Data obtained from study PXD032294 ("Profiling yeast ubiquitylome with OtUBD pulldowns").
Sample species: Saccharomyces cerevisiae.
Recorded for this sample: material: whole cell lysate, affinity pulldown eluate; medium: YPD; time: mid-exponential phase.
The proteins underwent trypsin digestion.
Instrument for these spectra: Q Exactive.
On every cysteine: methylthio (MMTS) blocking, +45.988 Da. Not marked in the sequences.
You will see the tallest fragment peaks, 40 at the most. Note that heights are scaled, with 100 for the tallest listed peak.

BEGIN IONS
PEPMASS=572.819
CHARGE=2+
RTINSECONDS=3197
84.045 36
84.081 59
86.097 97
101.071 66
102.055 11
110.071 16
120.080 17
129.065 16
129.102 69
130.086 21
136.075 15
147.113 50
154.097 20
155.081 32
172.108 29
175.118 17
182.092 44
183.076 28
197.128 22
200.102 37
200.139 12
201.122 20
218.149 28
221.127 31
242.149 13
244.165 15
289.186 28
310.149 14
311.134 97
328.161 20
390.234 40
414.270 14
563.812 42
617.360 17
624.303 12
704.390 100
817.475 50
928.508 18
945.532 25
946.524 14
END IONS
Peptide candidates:
  QAQISNITAAK | 99%
Molecular formula: C48H85N15O17; Intensity explained: 82%; Bond coverage: 8 of 10; Taxon: Saccharomyces cerevisiae; Observed mass: 1143.623 Da
Ions assigned: 84.045 [immonium Q-NH3], 84.081 [immonium K-NH3], 86.097 [immonium L/I], 101.071 [a1], 129.102 [y1-H2O], 130.086 [y1-NH3], 147.113 [y1], 172.108 [a2], 182.092 [b2-H2O], 183.076 [b2-NH3], 200.102 [b2], 200.139 [y2-H2O], 201.122 [y2-NH3], 218.149 [y2], 242.149 [internal QI], 289.186 [y3], 310.149 [b3-H2O], 311.134 [b3-NH3], 328.161 [b3], 390.234 [y4], 563.812 [parent-H2O^2], 617.360 [y6], 624.303 [b6-H2O], 704.390 [y7], 817.475 [y8], 928.508 [y9-NH3], 945.532 [y9]